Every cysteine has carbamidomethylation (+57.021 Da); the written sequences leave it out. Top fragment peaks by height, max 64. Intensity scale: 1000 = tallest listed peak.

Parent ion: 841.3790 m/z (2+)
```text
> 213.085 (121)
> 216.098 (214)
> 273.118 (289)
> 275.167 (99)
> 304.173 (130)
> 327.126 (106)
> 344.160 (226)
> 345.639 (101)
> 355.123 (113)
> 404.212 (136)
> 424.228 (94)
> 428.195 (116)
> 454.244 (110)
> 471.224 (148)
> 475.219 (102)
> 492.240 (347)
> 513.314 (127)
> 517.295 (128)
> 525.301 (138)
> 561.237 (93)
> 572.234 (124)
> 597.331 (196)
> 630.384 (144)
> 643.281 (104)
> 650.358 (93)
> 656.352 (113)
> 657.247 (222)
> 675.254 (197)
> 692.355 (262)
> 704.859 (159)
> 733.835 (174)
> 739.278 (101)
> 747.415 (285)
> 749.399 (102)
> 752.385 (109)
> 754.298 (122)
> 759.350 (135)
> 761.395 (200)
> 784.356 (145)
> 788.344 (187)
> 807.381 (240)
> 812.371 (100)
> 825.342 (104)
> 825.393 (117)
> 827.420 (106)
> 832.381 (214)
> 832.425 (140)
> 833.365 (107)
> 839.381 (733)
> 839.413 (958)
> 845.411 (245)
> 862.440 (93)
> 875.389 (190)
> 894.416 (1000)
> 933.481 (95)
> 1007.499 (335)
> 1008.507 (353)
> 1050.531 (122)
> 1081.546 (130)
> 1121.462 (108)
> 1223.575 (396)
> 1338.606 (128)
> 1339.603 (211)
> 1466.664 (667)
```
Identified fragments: 894.416: y8 | 1466.664: y14 | 1223.575: y11 | 1008.507: y9 M+1 | 492.240: y4 | 1007.499: y9 | 273.118: b3 | 692.355: y6 | 807.381: y7 | 344.160: b4 | 657.247: b7-H2O | 216.098: b2 | 832.381: prec-H2O²⁺ | 675.254: b7 | 875.389: b9 | 788.344: b8 | 733.835: y14²⁺ | 1338.606: y12 | 327.126: b4-NH3 | 475.219: y4-NH3
Top hit: SQGADSEISDSISETR - very strong
Intensity explained: 45% | Bonds covered: 9 of 15 | Residues whose order the peaks leave open: S1-Q2, S6-E7, S11-I12, S13-R16

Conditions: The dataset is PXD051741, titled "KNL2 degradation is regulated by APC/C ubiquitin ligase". The origin of the sample is Arabidopsis thaliana. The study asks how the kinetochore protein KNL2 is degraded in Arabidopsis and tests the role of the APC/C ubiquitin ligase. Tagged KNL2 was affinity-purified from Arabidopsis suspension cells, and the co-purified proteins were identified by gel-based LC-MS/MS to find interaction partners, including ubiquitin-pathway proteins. Experimental condition: extract: IgG bead affinity purification, in-gel tryptic digest. The protease here was trypsin. MS used: maXis.